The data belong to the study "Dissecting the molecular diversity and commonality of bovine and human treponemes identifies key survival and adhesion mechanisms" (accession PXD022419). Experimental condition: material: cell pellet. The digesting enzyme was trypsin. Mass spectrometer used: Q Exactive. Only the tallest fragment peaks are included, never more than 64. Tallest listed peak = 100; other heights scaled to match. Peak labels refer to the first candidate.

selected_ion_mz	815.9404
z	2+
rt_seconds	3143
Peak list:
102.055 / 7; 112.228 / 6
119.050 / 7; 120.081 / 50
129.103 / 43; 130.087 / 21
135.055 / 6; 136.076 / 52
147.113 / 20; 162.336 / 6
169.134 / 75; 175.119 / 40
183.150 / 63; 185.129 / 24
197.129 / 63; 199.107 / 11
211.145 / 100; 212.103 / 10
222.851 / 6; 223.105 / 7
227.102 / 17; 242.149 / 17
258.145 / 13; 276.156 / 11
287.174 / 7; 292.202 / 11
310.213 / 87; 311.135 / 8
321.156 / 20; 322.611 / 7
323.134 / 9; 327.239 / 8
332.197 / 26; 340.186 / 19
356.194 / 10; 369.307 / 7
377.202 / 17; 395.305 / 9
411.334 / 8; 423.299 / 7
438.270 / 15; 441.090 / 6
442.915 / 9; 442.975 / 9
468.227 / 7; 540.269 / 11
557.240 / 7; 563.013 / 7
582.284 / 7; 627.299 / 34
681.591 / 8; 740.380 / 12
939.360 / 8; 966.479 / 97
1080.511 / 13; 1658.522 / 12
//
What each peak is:
102.06: imm(E)
129.10: y1-H2O
130.09: y1-NH3
136.08: imm(Y)
147.11: y1
169.13: internal PV-CO
183.15: a2
197.13: internal PV
199.11: internal PE-CO
211.15: b2
212.10: internal NP
227.10: internal PE
242.15: internal LQ
258.15: y2-H2O
276.16: y2
292.20: b3-H2O
310.21: b3
340.19: internal PEL
356.19: internal LQN
377.20: y3
395.31: a4
423.30: b4
438.27: internal PVLQ
540.27: y4
627.30: y5
740.38: y6
966.48: y8
1080.51: y9
Possible sequences:
  LPVLQNPELSYTEK | very strong, 99%
Chemical formula: C74H119N17O24
Calculated monoisotopic mass: 1629.8614 Da
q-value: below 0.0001
Neutral mass: 1629.866 Da
Stretches of unproven order: L1-P2, P7-E8